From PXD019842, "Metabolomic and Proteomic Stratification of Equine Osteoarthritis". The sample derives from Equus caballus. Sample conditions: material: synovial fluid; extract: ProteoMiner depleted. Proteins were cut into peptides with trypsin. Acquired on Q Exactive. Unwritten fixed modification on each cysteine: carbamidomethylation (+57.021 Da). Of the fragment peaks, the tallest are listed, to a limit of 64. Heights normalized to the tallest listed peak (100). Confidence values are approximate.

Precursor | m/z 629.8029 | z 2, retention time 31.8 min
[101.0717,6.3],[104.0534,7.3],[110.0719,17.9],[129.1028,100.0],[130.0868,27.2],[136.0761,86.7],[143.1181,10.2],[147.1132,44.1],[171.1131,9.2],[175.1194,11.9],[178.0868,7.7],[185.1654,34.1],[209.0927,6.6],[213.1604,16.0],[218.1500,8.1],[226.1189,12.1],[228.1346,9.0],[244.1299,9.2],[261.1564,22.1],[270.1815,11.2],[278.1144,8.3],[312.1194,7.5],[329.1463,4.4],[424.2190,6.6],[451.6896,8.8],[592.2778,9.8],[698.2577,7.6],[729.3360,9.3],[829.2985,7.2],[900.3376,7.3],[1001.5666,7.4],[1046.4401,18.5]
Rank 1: VLGMEHNEMAK, probability 99%
Molecular formula: C52H87N15O17S2
Calculated mass: 1257.5846 Da
Intensity explained: 54%
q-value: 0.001
Source protein: 6-phosphogluconate dehydrogenase, decarboxylating (PGD, A0A9L0TPP8)
Neutral mass: 1257.591 Da
Peptide ends: one end was not made by the enzyme
Peak labels: 147.1132 is y1 +K, 218.1500 is y2 +A, 592.2778 is y5 +NEM, 729.3360 is y6 +H, 1046.4401 is y9 +GME, 213.1604 is b2 +VL, 270.1815 is b3 +G, 129.1028 is y1-H2O, 130.0868 is y1-NH3, 185.1654 is a2, 104.0534 is imm. M, 110.0719 is imm. H